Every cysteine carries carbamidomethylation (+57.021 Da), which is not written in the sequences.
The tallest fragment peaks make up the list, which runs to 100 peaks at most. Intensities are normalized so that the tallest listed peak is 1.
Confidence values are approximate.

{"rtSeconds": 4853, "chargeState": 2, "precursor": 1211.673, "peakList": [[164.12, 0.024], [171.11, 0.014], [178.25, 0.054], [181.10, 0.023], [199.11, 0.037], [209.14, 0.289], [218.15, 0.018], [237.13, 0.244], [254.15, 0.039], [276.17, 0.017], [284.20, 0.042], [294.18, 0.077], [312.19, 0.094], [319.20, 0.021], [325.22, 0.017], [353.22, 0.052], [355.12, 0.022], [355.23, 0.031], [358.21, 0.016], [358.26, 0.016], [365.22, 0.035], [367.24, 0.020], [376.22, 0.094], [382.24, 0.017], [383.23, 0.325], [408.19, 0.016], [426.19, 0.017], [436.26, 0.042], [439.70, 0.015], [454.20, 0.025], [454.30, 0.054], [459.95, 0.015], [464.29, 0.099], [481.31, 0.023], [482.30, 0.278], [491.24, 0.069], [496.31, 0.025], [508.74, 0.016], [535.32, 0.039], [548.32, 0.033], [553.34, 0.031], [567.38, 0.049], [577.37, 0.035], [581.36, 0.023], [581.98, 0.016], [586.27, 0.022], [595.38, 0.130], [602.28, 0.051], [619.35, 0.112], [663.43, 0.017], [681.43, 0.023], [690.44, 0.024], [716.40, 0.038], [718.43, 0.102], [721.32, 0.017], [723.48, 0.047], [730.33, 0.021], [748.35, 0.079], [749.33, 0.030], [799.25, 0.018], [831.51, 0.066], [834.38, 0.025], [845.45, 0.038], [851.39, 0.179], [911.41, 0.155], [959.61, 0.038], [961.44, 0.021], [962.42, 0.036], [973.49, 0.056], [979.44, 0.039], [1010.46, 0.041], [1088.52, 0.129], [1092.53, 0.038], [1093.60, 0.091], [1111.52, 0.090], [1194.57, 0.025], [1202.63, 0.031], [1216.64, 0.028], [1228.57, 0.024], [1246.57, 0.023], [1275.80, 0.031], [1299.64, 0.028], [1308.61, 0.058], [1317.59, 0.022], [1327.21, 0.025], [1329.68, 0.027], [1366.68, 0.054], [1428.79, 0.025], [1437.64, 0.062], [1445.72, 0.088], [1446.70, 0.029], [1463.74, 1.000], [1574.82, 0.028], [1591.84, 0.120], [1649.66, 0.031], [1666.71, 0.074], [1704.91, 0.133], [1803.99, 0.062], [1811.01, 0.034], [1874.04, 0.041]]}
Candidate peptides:
1. HVPTLAVLKPGVVTVYEQDGTAK - 99%
Backbone bonds with an ion: 14 of 22 | Residues the ladder does not order: H1-V2, P3-L5, G11-V13, T14-V15, E17-Q18, A22-K23
Fragment matches: 171.11 internal-AV, 181.10 internal-PT-H2O, 199.11 internal-PT, 209.14 a2, 218.15 y2, 237.13 b2, 254.15 internal-PGV, 284.20 internal-LAV, 294.18 internal-PTL-H2O, 312.19 internal-PTL, 319.20 y3, 353.22 internal-PGVV, 358.21 y4-H2O, 376.22 y4, 382.24 internal-KPGV, 383.23 internal-PTLA, 482.30 internal-PTLAV, 491.24 y5, 548.32 b5, 553.34 internal-PGVVTV, 595.38 internal-PTLAVL, 602.28 y6-NH3, 619.35 b6, 718.43 b7, 730.33 y7-H2O, 748.35 y7, 831.51 b8, 911.41 y8, 959.61 b9, 1093.60 y21^2, 1111.52 y10, 1366.68 y13, 1445.72 y14-H2O, 1446.70 y14-NH3, 1463.74 y14, 1574.82 y15-NH3, 1591.84 y15, 1704.91 y16, 1803.99 y17

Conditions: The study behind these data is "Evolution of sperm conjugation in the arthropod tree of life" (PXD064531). Recorded for this sample: organism: Cuerna striata; material: spermatostyles (pooled from several males); extract: SDS-PAGE gel slice, in-gel tryptic digest; fraction: gel slice 4. Peptides were produced with trypsin as the protease. The experiment used Orbitrap Fusion Lumos as its mass spectrometer.